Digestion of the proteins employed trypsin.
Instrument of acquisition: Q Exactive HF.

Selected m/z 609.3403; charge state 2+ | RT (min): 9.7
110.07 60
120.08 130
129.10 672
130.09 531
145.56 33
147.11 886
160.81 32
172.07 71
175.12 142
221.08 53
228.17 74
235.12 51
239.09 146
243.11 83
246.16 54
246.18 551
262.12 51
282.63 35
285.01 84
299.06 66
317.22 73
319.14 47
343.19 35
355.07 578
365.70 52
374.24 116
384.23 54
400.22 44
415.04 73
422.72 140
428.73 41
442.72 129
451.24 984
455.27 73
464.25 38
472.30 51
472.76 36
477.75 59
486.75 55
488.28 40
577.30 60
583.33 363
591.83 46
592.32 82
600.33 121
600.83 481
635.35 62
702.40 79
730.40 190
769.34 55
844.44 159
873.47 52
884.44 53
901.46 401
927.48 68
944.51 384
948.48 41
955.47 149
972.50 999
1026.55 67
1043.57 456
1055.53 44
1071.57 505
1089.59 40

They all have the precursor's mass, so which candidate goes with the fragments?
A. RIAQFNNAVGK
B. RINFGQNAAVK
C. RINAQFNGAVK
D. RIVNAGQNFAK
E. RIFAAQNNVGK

Choice C, RINAQFNGAVK. Tally of matched b and y ions: 9 for A, 10 for B, 18 for C, 3 for D and 4 for E.

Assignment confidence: 99%
Peak identities: y1 147.11, y2 246.18, y3 317.22, y4 374.24, y5 488.28, y6 635.35, b3 384.23, b4 455.27, b5 583.33, b6 730.40, b6^2+ 365.70, b7 844.44, b7^2+ 422.72, b8 901.46, b8^2+ 451.24, b9 972.50, b9^2+ 486.75, b10 1071.57, y1-H2O 129.10, y1-NH3 130.09, y2-H2O 228.17, b8-NH3 884.44, b8-NH3^2+ 442.72, b9-NH3 955.47, b9-H2O^2+ 477.75, a6 702.40, a8 873.47, a9 944.51, a10 1043.57, precursor-NH3^2+ 600.83, int. NG 172.07, int. NGA 243.11, int. FN 262.12, int. FNG 319.14, Imm-F 120.08